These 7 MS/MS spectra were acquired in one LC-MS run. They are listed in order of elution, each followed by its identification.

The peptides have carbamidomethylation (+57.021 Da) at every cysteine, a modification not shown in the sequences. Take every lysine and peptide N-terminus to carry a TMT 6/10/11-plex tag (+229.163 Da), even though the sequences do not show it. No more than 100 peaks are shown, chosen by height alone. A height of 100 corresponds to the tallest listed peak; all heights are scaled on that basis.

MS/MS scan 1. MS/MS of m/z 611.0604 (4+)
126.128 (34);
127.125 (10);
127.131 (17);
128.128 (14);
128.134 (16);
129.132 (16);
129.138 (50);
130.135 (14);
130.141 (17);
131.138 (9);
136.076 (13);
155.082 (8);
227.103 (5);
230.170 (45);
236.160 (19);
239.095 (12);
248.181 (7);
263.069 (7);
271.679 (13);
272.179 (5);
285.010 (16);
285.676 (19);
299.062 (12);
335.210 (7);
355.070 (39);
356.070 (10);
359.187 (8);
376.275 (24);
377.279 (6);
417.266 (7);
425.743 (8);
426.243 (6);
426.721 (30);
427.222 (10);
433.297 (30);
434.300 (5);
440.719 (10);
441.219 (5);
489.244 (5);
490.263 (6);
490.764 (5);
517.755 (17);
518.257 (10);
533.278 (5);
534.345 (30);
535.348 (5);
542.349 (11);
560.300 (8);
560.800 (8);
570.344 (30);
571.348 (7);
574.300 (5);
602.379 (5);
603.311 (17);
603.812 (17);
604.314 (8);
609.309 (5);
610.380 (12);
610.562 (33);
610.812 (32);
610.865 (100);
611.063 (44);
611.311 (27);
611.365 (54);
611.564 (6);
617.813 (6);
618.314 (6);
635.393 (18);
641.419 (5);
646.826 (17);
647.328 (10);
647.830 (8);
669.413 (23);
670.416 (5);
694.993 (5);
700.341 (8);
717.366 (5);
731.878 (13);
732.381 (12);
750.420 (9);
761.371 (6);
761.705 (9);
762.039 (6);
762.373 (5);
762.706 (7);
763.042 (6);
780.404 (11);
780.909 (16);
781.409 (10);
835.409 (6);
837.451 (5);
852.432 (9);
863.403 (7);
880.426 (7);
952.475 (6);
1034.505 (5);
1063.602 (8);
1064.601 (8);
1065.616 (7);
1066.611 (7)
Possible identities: {"RNCGYPGISPEECASRK with an M+2 precursor": "highly likely"}
Assigned peaks: {"376.275": "y1", "425.743": "y5++", "490.263": "y6++", "603.311": "y8++", "646.826": "y9++", "731.878": "y11++", "780.404": "y12++", "717.366": "b4", "359.187": "b4++", "880.426": "b5", "440.719": "b5++", "489.244": "b6++", "1034.505": "b7", "517.755": "b7++", "574.300": "b8++", "617.813": "b9++", "602.379": "y3-NH3", "700.341": "b4-NH3", "863.403": "b5-NH3", "852.432": "a5", "610.562": "precursor++++", "427.222": "internal ISPE", "136.076": "imm Y", "230.170": "whole tag", "126.128": "reporter", "127.125": "reporter", "127.131": "reporter", "128.128": "reporter", "128.134": "reporter", "129.132": "reporter", "129.138": "reporter", "130.135": "reporter", "130.141": "reporter", "131.138": "reporter", "377.279": "y1 isotope", "426.243": "y5++ isotope", "441.219": "b5++ isotope", "490.764": "y6++ isotope", "518.257": "b7++ isotope", "603.812": "y8++ isotope", "604.314": "y8++ 2nd isotope", "610.812": "precursor++++ isotope", "611.063": "precursor++++ 2nd isotope", "611.311": "precursor++++ 3rd isotope", "618.314": "b9++ isotope", "647.328": "y9++ isotope", "647.830": "y9++ 2nd isotope", "732.381": "y11++ isotope", "780.909": "y12++ isotope", "781.409": "y12++ 2nd isotope"}

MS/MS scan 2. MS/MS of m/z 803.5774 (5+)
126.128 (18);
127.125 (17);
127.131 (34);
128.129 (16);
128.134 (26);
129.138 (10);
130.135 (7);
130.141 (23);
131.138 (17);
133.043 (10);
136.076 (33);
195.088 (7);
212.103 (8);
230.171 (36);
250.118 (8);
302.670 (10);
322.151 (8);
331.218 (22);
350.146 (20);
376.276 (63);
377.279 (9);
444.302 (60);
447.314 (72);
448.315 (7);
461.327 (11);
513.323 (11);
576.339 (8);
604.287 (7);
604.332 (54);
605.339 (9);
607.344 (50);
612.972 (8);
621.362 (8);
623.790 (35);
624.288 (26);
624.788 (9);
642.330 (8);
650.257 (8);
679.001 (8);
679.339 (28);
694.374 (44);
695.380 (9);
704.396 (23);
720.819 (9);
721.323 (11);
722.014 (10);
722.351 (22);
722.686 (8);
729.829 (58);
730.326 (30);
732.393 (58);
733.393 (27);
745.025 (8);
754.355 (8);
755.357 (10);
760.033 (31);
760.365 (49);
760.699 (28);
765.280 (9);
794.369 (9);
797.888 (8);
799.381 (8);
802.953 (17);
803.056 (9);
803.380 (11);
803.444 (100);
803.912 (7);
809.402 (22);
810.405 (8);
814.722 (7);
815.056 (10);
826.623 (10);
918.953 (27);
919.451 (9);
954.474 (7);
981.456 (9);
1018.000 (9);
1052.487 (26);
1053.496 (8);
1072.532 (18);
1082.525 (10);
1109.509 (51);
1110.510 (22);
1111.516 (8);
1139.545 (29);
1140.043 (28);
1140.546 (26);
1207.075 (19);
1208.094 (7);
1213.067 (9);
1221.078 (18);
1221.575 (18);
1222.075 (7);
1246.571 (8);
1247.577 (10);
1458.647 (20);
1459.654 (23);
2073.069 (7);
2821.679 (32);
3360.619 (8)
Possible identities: {"TLCQPNEHNNRIEAQENYIPDHGGGEDSCAK with an M+2 precursor": "highly likely"}
Assigned peaks: {"376.276": "y1", "447.314": "y2", "607.344": "y3", "694.374": "y4", "809.402": "y5", "1052.487": "y8", "1109.509": "y9", "1246.571": "y10", "623.790": "y10++", "1458.647": "y12", "729.829": "y12++", "331.218": "b1", "444.302": "b2", "604.332": "b3", "732.393": "b4", "1072.532": "b7", "1018.000": "b15++", "679.001": "b15+++", "1082.525": "b16++", "722.014": "b16+++", "1139.545": "b17++", "760.033": "b17+++", "1221.078": "b18++", "720.819": "y12-H2O++", "576.339": "a3", "704.396": "a4", "195.088": "internal HG", "212.103": "internal PN", "350.146": "internal PDH", "133.043": "imm C(cam)", "136.076": "imm Y", "230.171": "whole tag", "126.128": "reporter", "127.125": "reporter", "127.131": "reporter", "128.129": "reporter", "128.134": "reporter", "129.138": "reporter", "130.135": "reporter", "130.141": "reporter", "131.138": "reporter", "377.279": "y1 isotope", "448.315": "y2 isotope", "605.339": "b3 isotope", "624.288": "y10++ isotope", "624.788": "y10++ 2nd isotope", "679.339": "b15+++ isotope", "695.380": "y4 isotope", "721.323": "y12-H2O++ isotope", "722.351": "b16+++ isotope", "722.686": "b16+++ 2nd isotope", "730.326": "y12++ isotope", "733.393": "b4 isotope", "760.365": "b17+++ isotope", "760.699": "b17+++ 2nd isotope", "810.405": "y5 isotope", "1053.496": "y8 isotope", "1110.510": "y9 isotope", "1111.516": "y9 2nd isotope", "1140.043": "b17++ isotope", "1140.546": "b17++ 2nd isotope", "1221.575": "b18++ isotope", "1222.075": "b18++ 2nd isotope", "1247.577": "y10 isotope", "1459.654": "y12 isotope"}

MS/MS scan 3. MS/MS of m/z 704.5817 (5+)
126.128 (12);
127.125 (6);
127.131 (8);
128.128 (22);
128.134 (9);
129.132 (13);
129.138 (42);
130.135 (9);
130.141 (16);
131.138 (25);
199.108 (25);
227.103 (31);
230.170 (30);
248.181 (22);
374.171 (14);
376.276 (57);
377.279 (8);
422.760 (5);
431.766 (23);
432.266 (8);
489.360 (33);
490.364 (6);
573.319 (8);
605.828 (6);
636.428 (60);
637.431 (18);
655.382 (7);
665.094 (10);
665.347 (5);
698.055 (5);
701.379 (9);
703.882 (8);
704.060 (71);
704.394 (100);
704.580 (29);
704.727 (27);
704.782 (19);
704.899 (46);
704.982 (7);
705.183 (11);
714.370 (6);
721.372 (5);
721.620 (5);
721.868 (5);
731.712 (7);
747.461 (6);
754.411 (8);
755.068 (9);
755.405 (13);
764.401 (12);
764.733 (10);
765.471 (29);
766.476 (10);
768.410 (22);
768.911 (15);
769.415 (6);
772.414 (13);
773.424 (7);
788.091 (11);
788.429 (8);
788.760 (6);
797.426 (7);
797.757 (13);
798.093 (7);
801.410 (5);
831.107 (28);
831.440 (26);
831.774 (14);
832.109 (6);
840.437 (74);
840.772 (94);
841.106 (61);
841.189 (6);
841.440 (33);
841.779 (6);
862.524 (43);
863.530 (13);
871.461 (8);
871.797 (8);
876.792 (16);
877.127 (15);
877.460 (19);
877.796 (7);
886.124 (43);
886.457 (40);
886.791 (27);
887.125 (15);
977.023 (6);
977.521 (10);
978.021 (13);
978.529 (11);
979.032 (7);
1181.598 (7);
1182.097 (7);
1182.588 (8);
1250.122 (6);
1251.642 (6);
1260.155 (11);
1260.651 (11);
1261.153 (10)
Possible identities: {"GASQAGAPQGRVPEARPNSMVVEHPEFLK with an M+1 precursor": "almost certain"}
Assigned peaks: {"376.276": "y1", "489.360": "y2", "636.428": "y3", "765.471": "y4", "862.524": "y5", "431.766": "y5++", "573.319": "b4", "701.379": "b6", "772.414": "b7", "605.828": "b11++", "768.410": "b14++", "764.401": "b21+++", "797.426": "b22+++", "1260.155": "b23++", "840.437": "b23+++", "886.124": "b24+++", "747.461": "y4-H2O", "422.760": "y5-H2O++", "754.411": "b7-H2O", "1251.642": "b23-NH3++", "199.108": "internal PE-CO", "227.103": "internal PE", "374.171": "internal PEF", "230.170": "whole tag", "126.128": "reporter", "127.125": "reporter", "127.131": "reporter", "128.128": "reporter", "128.134": "reporter", "129.132": "reporter", "129.138": "reporter", "130.135": "reporter", "130.141": "reporter", "131.138": "reporter", "377.279": "y1 isotope", "432.266": "y5++ isotope", "490.364": "y2 isotope", "637.431": "y3 isotope", "764.733": "b21+++ isotope", "766.476": "y4 isotope", "768.911": "b14++ isotope", "769.415": "b14++ 2nd isotope", "773.424": "b7 isotope", "797.757": "b22+++ isotope", "798.093": "b22+++ 2nd isotope", "840.772": "b23+++ isotope", "841.106": "b23+++ 2nd isotope", "841.440": "b23+++ 3rd isotope", "863.530": "y5 isotope", "886.457": "b24+++ isotope", "886.791": "b24+++ 2nd isotope", "887.125": "b24+++ 3rd isotope", "1260.651": "b23++ isotope", "1261.153": "b23++ 2nd isotope"}

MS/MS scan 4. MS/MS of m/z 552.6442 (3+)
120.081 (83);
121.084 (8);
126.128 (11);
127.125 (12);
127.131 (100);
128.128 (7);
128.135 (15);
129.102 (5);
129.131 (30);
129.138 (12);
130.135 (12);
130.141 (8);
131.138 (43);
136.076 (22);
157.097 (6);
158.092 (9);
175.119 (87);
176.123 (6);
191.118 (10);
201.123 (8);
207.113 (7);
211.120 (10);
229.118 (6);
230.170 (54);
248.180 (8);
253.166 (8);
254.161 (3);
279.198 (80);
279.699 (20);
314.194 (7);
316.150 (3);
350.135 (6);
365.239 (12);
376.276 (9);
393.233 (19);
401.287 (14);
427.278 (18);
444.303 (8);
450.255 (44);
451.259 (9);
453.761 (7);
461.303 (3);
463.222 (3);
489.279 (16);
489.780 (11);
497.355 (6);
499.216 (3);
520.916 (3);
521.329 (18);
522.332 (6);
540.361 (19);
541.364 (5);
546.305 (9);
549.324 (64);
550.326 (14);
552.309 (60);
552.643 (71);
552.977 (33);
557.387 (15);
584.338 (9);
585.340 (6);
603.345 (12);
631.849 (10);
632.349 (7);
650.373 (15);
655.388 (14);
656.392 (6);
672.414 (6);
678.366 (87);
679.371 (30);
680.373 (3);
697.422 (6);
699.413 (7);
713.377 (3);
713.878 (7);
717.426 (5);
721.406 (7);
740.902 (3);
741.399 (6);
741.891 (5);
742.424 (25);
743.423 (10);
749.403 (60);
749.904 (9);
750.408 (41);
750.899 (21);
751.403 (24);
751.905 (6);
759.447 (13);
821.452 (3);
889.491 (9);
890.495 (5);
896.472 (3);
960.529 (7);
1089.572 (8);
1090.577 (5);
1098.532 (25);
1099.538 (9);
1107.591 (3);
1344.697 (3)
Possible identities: {"YGVEAFSDILRR with an M+1 precursor": "almost certain"}
Assigned peaks: {"175.119": "y1", "444.303": "y3", "557.387": "y4", "279.198": "y4++", "672.414": "y5", "759.447": "y6", "453.761": "y7++", "489.279": "y8++", "631.849": "y11++", "393.233": "b1", "450.255": "b2", "549.324": "b3", "678.366": "b4", "749.403": "b5", "896.472": "b6", "1098.532": "b8", "740.902": "b11++", "158.092": "y1-NH3", "314.194": "y2-NH3", "427.278": "y3-NH3", "540.361": "y4-NH3", "655.388": "y5-NH3", "742.424": "y6-NH3", "889.491": "y7-NH3", "960.529": "y8-NH3", "1089.572": "y9-NH3", "365.239": "a1", "521.329": "a3", "650.373": "a4", "721.406": "a5", "546.305": "precursor-H2O+++", "552.309": "precursor+++", "129.102": "internal GV-CO", "157.097": "internal GV", "201.123": "internal VE-CO", "229.118": "internal VE", "316.150": "internal SDI", "350.135": "internal FSD", "463.222": "internal FSDI", "120.081": "imm F", "136.076": "imm Y", "230.170": "whole tag", "126.128": "reporter", "127.125": "reporter", "127.131": "reporter", "128.128": "reporter", "128.135": "reporter", "129.131": "reporter", "129.138": "reporter", "130.135": "reporter", "130.141": "reporter", "131.138": "reporter", "121.084": "imm F isotope", "176.123": "y1 isotope", "279.699": "y4++ isotope", "451.259": "b2 isotope", "489.780": "y8++ isotope", "522.332": "a3 isotope", "541.364": "y4-NH3 isotope", "550.326": "b3 isotope", "552.643": "precursor+++ isotope", "552.977": "precursor+++ 2nd isotope", "632.349": "y11++ isotope", "656.392": "y5-NH3 isotope", "679.371": "b4 isotope", "680.373": "b4 2nd isotope", "741.399": "b11++ isotope", "743.423": "y6-NH3 isotope", "750.408": "b5 isotope", "890.495": "y7-NH3 isotope", "1090.577": "y9-NH3 isotope", "1099.538": "b8 isotope"}

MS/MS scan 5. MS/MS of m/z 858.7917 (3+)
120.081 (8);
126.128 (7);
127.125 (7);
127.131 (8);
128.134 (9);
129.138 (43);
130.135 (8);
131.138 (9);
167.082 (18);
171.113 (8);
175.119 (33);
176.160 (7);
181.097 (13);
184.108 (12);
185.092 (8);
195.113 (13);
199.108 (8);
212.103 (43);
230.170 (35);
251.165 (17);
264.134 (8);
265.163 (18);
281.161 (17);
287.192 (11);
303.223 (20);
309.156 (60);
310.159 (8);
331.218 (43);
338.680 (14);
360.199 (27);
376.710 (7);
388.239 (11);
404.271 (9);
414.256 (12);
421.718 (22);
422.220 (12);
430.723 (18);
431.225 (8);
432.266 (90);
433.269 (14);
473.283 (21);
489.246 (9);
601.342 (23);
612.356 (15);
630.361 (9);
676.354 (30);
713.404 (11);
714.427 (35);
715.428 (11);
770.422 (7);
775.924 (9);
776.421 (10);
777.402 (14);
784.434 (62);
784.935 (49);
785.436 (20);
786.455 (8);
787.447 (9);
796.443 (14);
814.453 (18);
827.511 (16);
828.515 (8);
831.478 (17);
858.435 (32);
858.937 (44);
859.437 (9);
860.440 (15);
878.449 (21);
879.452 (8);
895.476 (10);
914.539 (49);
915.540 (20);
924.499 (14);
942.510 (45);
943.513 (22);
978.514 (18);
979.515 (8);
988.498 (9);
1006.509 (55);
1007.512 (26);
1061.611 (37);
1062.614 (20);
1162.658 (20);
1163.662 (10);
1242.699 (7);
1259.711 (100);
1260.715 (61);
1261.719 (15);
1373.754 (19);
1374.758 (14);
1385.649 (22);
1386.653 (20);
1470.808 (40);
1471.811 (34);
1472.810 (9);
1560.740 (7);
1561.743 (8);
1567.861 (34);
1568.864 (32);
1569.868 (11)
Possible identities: {"TTPM[+15.9949]TTQPPNPTFSLLQIGQR with an M+1 precursor": "highly likely"}
Assigned peaks: {"175.119": "y1", "360.199": "y3", "473.283": "y4", "601.342": "y5", "714.427": "y6", "827.511": "y7", "414.256": "y7++", "914.539": "y8", "1061.611": "y9", "1162.658": "y10", "1259.711": "y11", "630.361": "y11++", "1373.754": "y12", "1470.808": "y13", "1567.861": "y14", "784.434": "y14++", "331.218": "b1", "432.266": "b2", "676.354": "b4", "777.402": "b5", "878.449": "b6", "1006.509": "b7", "775.924": "y14-NH3++", "612.356": "b4-CH4SO", "713.404": "b5-CH4SO", "814.453": "b6-CH4SO", "860.440": "b6-H2O", "942.510": "b7-CH4SO", "988.498": "b7-H2O", "303.223": "a1", "404.271": "a2", "978.514": "a7", "171.113": "internal IG", "181.097": "internal TP-H2O", "184.108": "internal PN-CO", "195.113": "internal PP", "199.108": "internal TP", "212.103": "internal PN", "309.156": "internal PPN", "120.081": "imm F", "230.170": "whole tag", "126.128": "reporter", "127.125": "reporter", "127.131": "reporter", "128.134": "reporter", "129.138": "reporter", "130.135": "reporter", "131.138": "reporter", "310.159": "internal PPN isotope", "433.269": "b2 isotope", "715.428": "y6 isotope", "776.421": "y14-NH3++ isotope", "784.935": "y14++ isotope", "785.436": "y14++ 2nd isotope", "828.515": "y7 isotope", "879.452": "b6 isotope", "915.540": "y8 isotope", "943.513": "b7-CH4SO isotope", "979.515": "a7 isotope", "1007.512": "b7 isotope", "1062.614": "y9 isotope", "1163.662": "y10 isotope", "1260.715": "y11 isotope", "1261.719": "y11 2nd isotope", "1374.758": "y12 isotope", "1471.811": "y13 isotope", "1472.810": "y13 2nd isotope", "1568.864": "y14 isotope", "1569.868": "y14 2nd isotope"}

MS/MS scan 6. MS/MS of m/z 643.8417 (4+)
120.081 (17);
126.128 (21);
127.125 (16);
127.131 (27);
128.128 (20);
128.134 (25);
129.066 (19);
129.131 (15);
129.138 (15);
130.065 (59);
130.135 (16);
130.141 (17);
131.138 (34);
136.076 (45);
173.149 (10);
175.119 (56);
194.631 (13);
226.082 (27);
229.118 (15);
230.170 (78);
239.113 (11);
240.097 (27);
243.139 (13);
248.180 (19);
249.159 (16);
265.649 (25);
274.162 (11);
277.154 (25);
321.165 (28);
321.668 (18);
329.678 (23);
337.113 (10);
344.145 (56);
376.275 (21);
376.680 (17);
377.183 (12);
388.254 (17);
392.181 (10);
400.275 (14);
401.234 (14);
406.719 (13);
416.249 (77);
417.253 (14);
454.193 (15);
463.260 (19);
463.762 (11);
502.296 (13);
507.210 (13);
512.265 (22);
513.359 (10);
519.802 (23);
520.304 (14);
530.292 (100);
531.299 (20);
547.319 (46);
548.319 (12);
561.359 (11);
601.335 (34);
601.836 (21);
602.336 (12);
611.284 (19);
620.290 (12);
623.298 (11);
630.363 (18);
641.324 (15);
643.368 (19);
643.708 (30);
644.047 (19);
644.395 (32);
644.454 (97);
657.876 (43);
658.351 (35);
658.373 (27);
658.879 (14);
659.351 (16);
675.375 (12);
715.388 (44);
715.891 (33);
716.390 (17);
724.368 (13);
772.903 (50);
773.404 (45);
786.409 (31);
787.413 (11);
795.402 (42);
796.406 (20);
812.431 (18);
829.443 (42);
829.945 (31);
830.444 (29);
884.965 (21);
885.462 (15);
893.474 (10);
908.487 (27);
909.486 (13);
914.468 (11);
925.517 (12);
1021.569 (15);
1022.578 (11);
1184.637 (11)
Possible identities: {"WNQQQLDDLYLIAICHRR with an M+1 precursor": "almost certain"}
Assigned peaks: {"175.119": "y1", "812.431": "y6", "406.719": "y6++", "925.517": "y7", "463.260": "y7++", "519.802": "y8++", "601.335": "y9++", "657.876": "y10++", "715.388": "y11++", "772.903": "y12++", "829.443": "y13++", "893.474": "y14++", "416.249": "b1", "530.292": "b2", "658.351": "b3", "786.409": "b4", "914.468": "b5", "611.284": "y4-NH3", "724.368": "y5-NH3", "795.402": "y6-NH3", "908.487": "y7-NH3", "1021.569": "y8-NH3", "1184.637": "y9-NH3", "884.965": "y14-NH3++", "641.324": "b3-NH3", "388.254": "a1", "502.296": "a2", "229.118": "internal LD", "249.159": "internal LY-CO", "277.154": "internal LY", "344.145": "internal LDD", "392.181": "internal DLY", "507.210": "internal DDLY", "136.076": "imm Y", "230.170": "whole tag", "126.128": "reporter", "127.125": "reporter", "127.131": "reporter", "128.128": "reporter", "128.134": "reporter", "129.131": "reporter", "129.138": "reporter", "130.135": "reporter", "130.141": "reporter", "131.138": "reporter", "417.253": "b1 isotope", "463.762": "y7++ isotope", "520.304": "y8++ isotope", "531.299": "b2 isotope", "601.836": "y9++ isotope", "602.336": "y9++ 2nd isotope", "658.373": "y10++ isotope", "658.879": "y10++ 2nd isotope", "659.351": "b3 isotope", "715.891": "y11++ isotope", "716.390": "y11++ 2nd isotope", "773.404": "y12++ isotope", "787.413": "b4 isotope", "796.406": "y6-NH3 isotope", "829.945": "y13++ isotope", "830.444": "y13++ 2nd isotope", "885.462": "y14-NH3++ isotope", "909.486": "y7-NH3 isotope", "1022.578": "y8-NH3 isotope"}

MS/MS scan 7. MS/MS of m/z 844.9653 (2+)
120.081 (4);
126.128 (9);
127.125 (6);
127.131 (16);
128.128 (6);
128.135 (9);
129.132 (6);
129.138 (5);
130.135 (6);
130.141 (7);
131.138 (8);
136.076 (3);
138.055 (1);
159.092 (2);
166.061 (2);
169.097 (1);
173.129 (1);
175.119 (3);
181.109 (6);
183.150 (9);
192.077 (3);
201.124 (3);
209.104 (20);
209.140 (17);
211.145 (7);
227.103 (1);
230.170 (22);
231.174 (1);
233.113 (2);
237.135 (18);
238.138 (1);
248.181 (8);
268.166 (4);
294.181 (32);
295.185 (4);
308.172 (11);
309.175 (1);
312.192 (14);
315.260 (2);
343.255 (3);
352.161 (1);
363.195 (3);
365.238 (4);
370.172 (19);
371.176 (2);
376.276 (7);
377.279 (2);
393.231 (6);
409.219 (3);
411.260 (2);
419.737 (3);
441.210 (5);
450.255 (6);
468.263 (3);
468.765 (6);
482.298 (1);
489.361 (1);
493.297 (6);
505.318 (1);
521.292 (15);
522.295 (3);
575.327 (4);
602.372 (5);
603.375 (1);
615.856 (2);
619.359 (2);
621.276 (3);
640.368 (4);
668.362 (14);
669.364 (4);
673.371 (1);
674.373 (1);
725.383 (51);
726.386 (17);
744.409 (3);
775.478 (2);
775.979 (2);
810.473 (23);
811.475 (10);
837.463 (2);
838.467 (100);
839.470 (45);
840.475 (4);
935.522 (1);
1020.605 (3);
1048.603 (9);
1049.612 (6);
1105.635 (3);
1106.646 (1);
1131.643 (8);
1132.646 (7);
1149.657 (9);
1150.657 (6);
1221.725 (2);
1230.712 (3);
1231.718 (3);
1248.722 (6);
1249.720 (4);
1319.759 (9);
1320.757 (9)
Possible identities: {"YGAFGLPITVAHVD": "almost certain"}
Assigned peaks: {"233.113": "y2", "370.172": "y3", "441.210": "y4", "393.231": "b1", "450.255": "b2", "521.292": "b3", "668.362": "b4", "725.383": "b5", "838.467": "b6", "935.522": "b7", "1048.603": "b8", "1149.657": "b9", "1248.722": "b10", "1319.759": "b11", "352.161": "y3-H2O", "1131.643": "b9-H2O", "1230.712": "b10-H2O", "365.238": "a1", "493.297": "a3", "640.368": "a4", "810.473": "a6", "1020.605": "a8", "173.129": "internal TV-CO", "181.109": "internal AH-CO", "183.150": "internal LP-CO", "201.124": "internal TV", "209.104": "internal AH", "209.140": "internal HV-CO", "211.145": "internal LP", "237.135": "internal HV", "268.166": "internal GLP", "294.181": "internal PIT-H2O", "308.172": "internal VAH", "312.192": "internal PIT", "409.219": "internal TVAH", "411.260": "internal PITV", "482.298": "internal PITVA", "619.359": "internal PITVAH", "120.081": "imm F", "136.076": "imm Y", "230.170": "whole tag", "126.128": "reporter", "127.125": "reporter", "127.131": "reporter", "128.128": "reporter", "128.135": "reporter", "129.132": "reporter", "129.138": "reporter", "130.135": "reporter", "130.141": "reporter", "131.138": "reporter", "231.174": "whole tag isotope", "238.138": "internal HV isotope", "295.185": "internal PIT-H2O isotope", "309.175": "internal VAH isotope", "371.176": "y3 isotope", "522.295": "b3 isotope", "669.364": "b4 isotope", "726.386": "b5 isotope", "811.475": "a6 isotope", "839.470": "b6 isotope", "840.475": "b6 2nd isotope", "1049.612": "b8 isotope", "1132.646": "b9-H2O isotope", "1150.657": "b9 isotope", "1231.718": "b10-H2O isotope", "1249.720": "b10 isotope", "1320.757": "b11 isotope"}

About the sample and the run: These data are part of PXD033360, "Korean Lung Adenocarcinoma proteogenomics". The sample comes from Homo sapiens. Digest: trypsin. Instrument used: Q Exactive. Fragmentation used: HCD.